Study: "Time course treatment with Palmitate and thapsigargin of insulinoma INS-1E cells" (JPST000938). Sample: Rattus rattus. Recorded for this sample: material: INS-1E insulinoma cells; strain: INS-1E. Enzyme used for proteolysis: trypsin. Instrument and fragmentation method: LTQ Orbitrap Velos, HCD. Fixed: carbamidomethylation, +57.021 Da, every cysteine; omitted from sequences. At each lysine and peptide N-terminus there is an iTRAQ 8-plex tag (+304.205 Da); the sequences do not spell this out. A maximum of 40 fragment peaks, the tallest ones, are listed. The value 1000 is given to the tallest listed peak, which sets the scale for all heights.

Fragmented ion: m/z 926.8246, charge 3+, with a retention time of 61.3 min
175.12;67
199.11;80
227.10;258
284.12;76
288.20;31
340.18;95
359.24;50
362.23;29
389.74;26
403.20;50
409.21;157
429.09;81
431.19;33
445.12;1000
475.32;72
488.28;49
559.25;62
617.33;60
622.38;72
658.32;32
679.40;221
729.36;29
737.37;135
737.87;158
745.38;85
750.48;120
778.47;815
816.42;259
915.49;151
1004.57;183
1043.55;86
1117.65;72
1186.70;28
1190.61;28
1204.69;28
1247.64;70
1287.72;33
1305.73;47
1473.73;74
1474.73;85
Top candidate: GLFGVPELSTPEGFQVAQEEALR 99%
Monoisotopic mass: 2777.4543 Da
Mass error: -0.8 ppm
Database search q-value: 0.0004
From protein: Mitochondrial intermediate peptidase (Mipep, Q01992)
Stretches of unproven order: P6-E7, P11-E12
Peaks accounted for:
175.12;67 y1
199.11;80 internal TP
227.10;258 internal PE
284.12;76 internal PEG
288.20;31 y2
340.18;95 internal PEL
359.24;50 y3
362.23;29 b1
389.74;26 ?
403.20;50 ?
409.21;157 ?
429.09;81 ?
431.19;33 internal PEGF
445.12;1000 ?
475.32;72 b2
488.28;49 y4
559.25;62 internal PEGFQ
617.33;60 y5
622.38;72 b3
658.32;32 internal PEGFQV
679.40;221 b4
729.36;29 ?
737.37;135 y13²⁺
737.87;158 y13²⁺+i
745.38;85 y6
750.48;120 a5
778.47;815 b5
816.42;259 y7
915.49;151 y8
1004.57;183 b7
1043.55;86 y9
1117.65;72 b8
1186.70;28 ?
1190.61;28 y10
1204.69;28 b9
1247.64;70 y11
1287.72;33 b10-H2O
1305.73;47 b10
1473.73;74 y13
1474.73;85 y13+i